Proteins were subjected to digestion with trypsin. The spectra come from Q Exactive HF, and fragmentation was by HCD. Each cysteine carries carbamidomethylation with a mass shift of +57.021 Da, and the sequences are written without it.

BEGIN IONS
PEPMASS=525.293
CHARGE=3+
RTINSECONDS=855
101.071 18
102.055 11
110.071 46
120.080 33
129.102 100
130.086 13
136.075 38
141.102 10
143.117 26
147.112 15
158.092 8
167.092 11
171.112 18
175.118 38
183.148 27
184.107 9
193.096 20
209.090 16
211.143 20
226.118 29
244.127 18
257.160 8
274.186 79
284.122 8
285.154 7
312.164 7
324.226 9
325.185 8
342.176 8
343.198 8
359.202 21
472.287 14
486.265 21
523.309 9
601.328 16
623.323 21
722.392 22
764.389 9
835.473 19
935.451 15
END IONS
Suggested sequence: DKVADPIIVHPDVR - 0.99
Monoisotopic mass: 1572.8624 Da
Share of listed intensity explained: 54%
Bond coverage: 9 of 13
Order not fixed by the main ion series: D1-K2, A4-D5, P6-I7, P11-D12
Peak annotations: 274.186 (y2), 110.071 (Imm-H), 175.118 (y1), 226.118 (b2-H2O), 183.148 (internal-PI-CO), 143.117 (internal-VA-CO), 722.392 (y6), 623.323 (y5), 486.265 (y4), 211.143 (internal-PI), 835.473 (y7), 244.127 (b2), 171.112 (internal-VA), 324.226 (internal-PII), 523.309 (y9 2+), 257.160 (y2-NH3), 325.185 (b3-H2O), 343.198 (b3), 158.092 (y1-NH3), 284.122 (internal-ADP), 312.164 (y5 2+)